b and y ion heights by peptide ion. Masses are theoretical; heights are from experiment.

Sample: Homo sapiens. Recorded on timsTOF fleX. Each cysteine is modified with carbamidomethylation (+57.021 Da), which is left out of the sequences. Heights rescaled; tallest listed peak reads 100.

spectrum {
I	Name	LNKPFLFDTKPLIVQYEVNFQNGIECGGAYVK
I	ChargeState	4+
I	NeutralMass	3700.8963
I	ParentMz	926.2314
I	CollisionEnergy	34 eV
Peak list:
(878.014,14) = b15 2+
(883.398,47) = y8
(959.545,89) = b16 2+
(974.449,59) = y17 2+
(975.530,23) = b8
(996.482,29) = y9
(1024.067,83) = b17 2+
(1053.503,54) = y10
(1073.601,49) = b18 2+
(1130.622,63) = b19 2+
(1167.546,35) = y11
(1204.672,100) = b10
}

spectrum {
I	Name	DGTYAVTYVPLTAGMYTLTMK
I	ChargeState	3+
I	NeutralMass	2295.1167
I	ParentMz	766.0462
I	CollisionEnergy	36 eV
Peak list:
(756.396,17) = y6
(871.383,37) = b8
(887.437,59) = y7
(930.486,100) = y17 2+
(944.458,88) = y8
(970.452,64) = b9
(1015.495,58) = y9
(1067.504,39) = b10
(1116.543,49) = y10
}

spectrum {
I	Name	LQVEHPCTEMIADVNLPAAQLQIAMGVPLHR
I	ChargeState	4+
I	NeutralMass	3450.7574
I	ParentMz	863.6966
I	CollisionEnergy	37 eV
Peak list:
(669.813,12) = b11 2+
(801.451,51) = y15 2+
(809.445,13) = y7
(857.993,65) = y16 2+
(864.403,40) = b7
(869.400,68) = b15 2+
(880.482,73) = y8
(915.014,48) = y17 2+
(925.942,43) = b16 2+
(964.549,71) = y18 2+
(965.451,81) = b8
(993.566,55) = y9
(1022.062,100) = y19 2+
(1057.581,32) = y20 2+
(1094.494,12) = b9
(1109.535,55) = b20 2+
(1114.123,83) = y21 2+
(1121.625,32) = y10
(1230.107,87) = b22 2+
(1234.709,12) = y11
(1362.767,30) = y12
}

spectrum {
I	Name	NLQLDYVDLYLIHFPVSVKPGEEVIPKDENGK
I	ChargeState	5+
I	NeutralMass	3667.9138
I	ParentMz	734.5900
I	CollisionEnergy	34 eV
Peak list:
(657.830,23) = y12 2+
(961.515,100) = y18 2+
(999.547,19) = y9
(1035.049,79) = y19 2+
(1216.663,19) = y22 2+
}